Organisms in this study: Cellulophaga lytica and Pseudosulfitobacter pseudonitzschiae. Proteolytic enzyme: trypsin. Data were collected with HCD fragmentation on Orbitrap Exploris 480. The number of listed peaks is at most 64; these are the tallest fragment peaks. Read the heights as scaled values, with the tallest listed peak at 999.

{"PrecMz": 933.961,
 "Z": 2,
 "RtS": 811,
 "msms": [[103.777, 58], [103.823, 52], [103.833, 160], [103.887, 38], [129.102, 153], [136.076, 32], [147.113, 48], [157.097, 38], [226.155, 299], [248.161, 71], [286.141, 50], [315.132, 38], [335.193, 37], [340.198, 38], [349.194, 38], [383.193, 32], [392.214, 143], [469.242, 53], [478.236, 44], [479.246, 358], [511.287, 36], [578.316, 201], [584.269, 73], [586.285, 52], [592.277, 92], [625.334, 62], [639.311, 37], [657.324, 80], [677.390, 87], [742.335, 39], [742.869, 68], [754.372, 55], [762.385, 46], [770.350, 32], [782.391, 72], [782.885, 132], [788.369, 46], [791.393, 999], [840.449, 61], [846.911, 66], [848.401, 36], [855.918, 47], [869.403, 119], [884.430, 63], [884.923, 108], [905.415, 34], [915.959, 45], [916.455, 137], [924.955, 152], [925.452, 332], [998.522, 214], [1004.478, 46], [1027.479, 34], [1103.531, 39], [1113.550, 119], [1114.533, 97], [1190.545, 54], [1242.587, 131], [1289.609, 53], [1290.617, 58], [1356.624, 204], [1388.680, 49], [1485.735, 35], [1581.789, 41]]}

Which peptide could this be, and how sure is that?
VGEPKNEDGTYVVSGSTK
Confidence: high, 99%

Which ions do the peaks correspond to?
129.102	a2
136.076	imm(Y)
147.113	y1
157.097	b2
226.155	int(PK)
248.161	y2
286.141	b3
335.193	y3
340.198	int(PKN)
383.193	b4
392.214	y4
469.242	int(EPKN)
479.246	y5
511.287	b5
578.316	y6
584.269	int(PKNED)
625.334	b6
677.390	y7
742.869	y14 2+
754.372	b7
782.391	y15-H2O 2+
782.885	y15-NH3 2+
791.393	y15 2+
840.449	y8
846.911	y16-H2O 2+
855.918	y16 2+
869.403	b8
884.430	y17 2+
884.923	y17 2+ isotope
924.955	parent-H2O 2+
925.452	parent-NH3 2+
998.522	y10
1027.479	b10
1113.550	y11
1190.545	b11
1242.587	y12
1289.609	b12
1290.617	b12 isotope
1356.624	y13
1388.680	b13
1581.789	y15

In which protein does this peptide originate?
Peptidase M28 (Celly_3141, F0RE03, Cellulophaga lytica), residues 165 to 182.

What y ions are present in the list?
y1, y2, y3, y4, y5, y6, y7, y8, y10, y11, y12, y13, y14, y15, y16 and y17.

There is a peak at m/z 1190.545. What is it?
Peak at m/z 1190.545, assigned b11: the first 11 residues (VGEPKNEDGTY), charge 1+.